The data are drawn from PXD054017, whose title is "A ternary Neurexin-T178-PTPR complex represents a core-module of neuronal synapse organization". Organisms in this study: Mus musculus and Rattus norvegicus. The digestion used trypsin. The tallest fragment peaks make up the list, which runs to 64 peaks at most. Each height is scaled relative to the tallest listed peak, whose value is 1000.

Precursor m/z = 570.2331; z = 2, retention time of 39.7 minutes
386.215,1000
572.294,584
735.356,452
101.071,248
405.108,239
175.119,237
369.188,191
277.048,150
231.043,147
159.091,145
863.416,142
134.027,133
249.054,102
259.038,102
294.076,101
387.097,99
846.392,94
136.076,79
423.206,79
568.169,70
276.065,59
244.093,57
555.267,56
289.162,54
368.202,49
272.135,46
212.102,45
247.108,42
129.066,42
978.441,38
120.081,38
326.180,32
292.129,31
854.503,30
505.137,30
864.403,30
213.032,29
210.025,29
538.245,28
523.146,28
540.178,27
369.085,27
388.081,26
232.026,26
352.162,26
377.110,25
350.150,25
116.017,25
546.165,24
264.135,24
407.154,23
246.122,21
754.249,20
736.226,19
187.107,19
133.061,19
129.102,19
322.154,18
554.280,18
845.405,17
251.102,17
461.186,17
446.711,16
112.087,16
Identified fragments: no assignments
Rank 1: unassigned
Observed mass: 1138.452 Da